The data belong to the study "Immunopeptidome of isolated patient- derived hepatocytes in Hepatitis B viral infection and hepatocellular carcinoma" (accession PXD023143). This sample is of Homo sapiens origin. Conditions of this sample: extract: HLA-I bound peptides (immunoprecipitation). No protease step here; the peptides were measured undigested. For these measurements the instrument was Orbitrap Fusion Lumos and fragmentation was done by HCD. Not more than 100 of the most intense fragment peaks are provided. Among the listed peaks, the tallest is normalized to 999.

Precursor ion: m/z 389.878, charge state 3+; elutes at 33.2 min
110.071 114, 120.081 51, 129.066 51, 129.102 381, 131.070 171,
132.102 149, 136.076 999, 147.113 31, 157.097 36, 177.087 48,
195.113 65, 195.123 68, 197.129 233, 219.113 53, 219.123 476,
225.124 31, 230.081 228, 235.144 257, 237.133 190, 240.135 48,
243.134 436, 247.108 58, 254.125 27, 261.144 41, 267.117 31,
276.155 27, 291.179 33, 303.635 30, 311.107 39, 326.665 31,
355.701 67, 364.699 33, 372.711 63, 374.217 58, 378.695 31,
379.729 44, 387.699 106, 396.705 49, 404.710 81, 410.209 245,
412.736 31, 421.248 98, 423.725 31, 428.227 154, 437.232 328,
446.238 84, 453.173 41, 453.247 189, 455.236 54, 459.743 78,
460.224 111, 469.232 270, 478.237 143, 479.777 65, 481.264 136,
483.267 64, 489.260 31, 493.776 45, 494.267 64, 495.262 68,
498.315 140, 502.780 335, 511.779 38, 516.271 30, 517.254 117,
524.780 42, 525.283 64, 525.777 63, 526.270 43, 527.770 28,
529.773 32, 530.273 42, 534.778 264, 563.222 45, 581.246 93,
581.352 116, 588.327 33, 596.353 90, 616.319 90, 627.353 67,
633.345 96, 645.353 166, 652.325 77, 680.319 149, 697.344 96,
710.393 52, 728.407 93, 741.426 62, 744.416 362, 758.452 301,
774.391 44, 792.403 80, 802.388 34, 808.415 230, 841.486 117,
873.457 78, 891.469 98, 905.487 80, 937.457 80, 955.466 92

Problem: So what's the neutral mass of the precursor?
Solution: Result 1166.612 Da; calc: (m/z − 1.00728) × 3.

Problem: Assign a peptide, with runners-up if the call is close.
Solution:
  VYM(+15.99)NRVKEI: 99%

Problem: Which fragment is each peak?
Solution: y1 = 132.102; y2 = 261.144; y3²⁺ = 195.123; y6 = 758.452; y6²⁺ = 379.729; y7 = 905.487; y7²⁺ = 453.247; y8²⁺ = 534.778; b5 = 680.319; y2-H2O = 243.134; y6-NH3 = 741.426; y7-CH4SO = 841.486; y7-CH4SO²⁺ = 421.248; y8-CH4SO²⁺ = 502.780; y8-H2O²⁺ = 525.777; y8-NH3²⁺ = 526.270; b5-CH4SO = 616.319; a2 = 235.144; a5 = 652.325; int NRVK = 498.315; int M(+15.99)NRV = 517.254; int YM(+15.99)NR = 581.246; Y immonium = 136.076

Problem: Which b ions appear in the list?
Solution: b5.